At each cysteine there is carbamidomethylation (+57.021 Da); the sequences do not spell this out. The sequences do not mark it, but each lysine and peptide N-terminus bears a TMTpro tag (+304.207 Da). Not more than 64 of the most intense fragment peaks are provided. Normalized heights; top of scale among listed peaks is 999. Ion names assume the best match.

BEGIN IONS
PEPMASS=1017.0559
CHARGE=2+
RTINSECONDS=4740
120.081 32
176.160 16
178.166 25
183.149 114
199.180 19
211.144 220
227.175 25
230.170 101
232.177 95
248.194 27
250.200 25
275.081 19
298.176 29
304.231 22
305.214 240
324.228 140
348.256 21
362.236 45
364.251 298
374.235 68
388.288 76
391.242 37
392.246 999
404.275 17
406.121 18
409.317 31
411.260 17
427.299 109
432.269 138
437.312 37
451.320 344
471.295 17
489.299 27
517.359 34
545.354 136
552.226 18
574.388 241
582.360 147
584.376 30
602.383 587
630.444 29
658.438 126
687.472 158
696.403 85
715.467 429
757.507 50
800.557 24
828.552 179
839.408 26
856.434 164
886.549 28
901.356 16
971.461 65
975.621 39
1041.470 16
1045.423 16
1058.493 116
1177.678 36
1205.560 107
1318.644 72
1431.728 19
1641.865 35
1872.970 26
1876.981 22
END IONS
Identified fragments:
imm(F): 120.081
internal-PL-CO: 183.149
internal-LI-CO: 199.180
internal-PL: 211.144
internal-LI: 227.175
internal-CN: 275.081
intact tag: 305.214
internal-PLI: 324.228
a1: 364.251
b1: 392.246
internal-CNM: 406.121
internal-PLII: 437.312
y1: 451.320
b2: 489.299
a3: 574.388
y2: 582.360
b3-H2O: 584.376
b3: 602.383
a4: 687.472
y3: 696.403
b4: 715.467
a5: 800.557
b5: 828.552
y4-NH3: 839.408
y4: 856.434
y5: 971.461
b6: 975.621
y6-NH3: 1041.470
y6: 1058.493
b8: 1177.678
y7: 1205.560
y8: 1318.644
y9: 1431.728
y11: 1641.865
Proposed sequence: SPLIIFSDCNMK
Confidence in the match: firm, 99%
Modified residues: only the fixed ones
Calculated monoisotopic mass: 2032.0983 Da
Explained intensity: 78%
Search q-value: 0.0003
Neutral mass: 2032.097 Da
Residues whose order the peaks leave open: none

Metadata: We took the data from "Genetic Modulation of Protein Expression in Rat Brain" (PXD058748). The analysed material came from Rattus norvegicus. Recorded for this sample: material: whole brain. Cleaved with trypsin. Fragmentation was carried out by HCD, with Orbitrap Fusion as the instrument.